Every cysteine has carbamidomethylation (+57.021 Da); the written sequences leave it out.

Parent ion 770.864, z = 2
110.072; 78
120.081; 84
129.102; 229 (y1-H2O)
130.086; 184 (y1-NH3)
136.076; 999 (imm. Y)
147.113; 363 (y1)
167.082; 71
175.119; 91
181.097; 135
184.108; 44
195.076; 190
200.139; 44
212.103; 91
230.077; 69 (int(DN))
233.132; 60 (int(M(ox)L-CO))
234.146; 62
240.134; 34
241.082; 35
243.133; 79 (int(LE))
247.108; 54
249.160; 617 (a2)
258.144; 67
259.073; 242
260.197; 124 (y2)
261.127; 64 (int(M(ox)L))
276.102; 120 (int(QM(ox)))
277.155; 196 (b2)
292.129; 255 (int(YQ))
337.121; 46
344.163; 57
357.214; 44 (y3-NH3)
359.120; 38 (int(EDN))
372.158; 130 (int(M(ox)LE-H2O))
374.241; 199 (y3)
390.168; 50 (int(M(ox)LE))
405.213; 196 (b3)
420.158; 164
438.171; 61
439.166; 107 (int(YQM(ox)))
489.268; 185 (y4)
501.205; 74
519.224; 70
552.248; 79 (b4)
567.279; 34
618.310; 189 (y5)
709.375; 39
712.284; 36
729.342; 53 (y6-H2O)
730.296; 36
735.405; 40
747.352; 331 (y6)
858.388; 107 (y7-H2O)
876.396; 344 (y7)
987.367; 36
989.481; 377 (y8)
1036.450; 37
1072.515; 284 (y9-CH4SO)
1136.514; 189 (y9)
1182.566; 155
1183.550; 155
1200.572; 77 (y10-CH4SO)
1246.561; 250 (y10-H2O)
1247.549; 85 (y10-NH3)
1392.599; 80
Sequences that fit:
1) IYQM(ox)LEEEDNIK	secure, 99%
Calculated mass: 1539.7127 Da; Intensity explained: 73%; Backbone bonds with an ion: 10 of 11; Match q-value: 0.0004

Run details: Species in the dataset: Spodoptera frugiperda and Trichoplusia ni. Recorded for this sample: strain: Sf21; material: cells; extract: tryptic peptides, high pH reversed-phase prefractionated; method: MaxQuant Andromeda peak list, HCD FTMS. The peptides come from proteins digested with trypsin. The peak lists were processed by MaxQuant, which moves fragments of known charge to their 1+ m/z.